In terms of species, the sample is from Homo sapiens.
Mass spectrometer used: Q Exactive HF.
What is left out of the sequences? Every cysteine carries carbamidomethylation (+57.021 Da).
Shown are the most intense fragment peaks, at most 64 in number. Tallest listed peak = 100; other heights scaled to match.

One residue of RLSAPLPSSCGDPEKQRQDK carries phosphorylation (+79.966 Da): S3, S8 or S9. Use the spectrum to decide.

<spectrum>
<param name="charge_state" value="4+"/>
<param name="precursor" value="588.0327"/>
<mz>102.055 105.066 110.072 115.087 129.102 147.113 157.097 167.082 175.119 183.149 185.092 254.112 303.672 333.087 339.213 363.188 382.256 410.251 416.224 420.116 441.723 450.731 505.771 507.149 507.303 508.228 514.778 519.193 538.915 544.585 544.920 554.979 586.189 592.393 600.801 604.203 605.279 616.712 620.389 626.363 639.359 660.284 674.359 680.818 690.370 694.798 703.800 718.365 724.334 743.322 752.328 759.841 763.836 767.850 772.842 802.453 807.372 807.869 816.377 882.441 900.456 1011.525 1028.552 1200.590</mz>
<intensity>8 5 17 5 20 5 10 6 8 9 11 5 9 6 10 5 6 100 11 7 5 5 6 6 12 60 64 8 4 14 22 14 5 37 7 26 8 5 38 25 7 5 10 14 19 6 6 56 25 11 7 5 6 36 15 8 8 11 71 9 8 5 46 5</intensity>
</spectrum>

The observation of b4 at 508.228, b6 at 718.365 and y14 2+ at 816.377 is consistent with S3 and inconsistent with S8. The ion evidence from b4 at 508.228, b6 at 718.365 and y14 2+ at 816.377 matches a modified S3 and not a modification on S9. S3 is the modified position, so the peptide reads RLS(+79.97)APLPSSCGDPEKQRQDK.

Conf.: 0.99
Assignments: 102.055 (imm E), 129.102 (y1-H2O), 147.113 (y1), 157.097 (int(PS-CO)), 167.082 (int(PS-H2O)), 185.092 (int(PS)), 333.087 (int(CGD)), 339.213 (b3-H3PO4), 410.251 (b4-H3PO4), 420.116 (int(SCGD)), 505.771 (y8-H2O 2+), 507.303 (b5-H3PO4), 508.228 (b4), 514.778 (y8 2+), 544.585 (y14 3+), 544.920 (y14 3+ M+1), 600.801 (y10 2+), 604.203 (int(PSSCGD)), 605.279 (b5), 620.389 (b6-H3PO4), 639.359 (int(PEKQR)), 674.359 (y5), 680.818 (y11 2+), 690.370 (a6), 718.365 (b6), 724.334 (y12 2+), 767.850 (y13 2+), 802.453 (y6), 807.372 (y14-H2O 2+), 807.869 (y14-NH3 2+), 816.377 (y14 2+), 1011.525 (y8-NH3), 1028.552 (y8), 1200.590 (y10)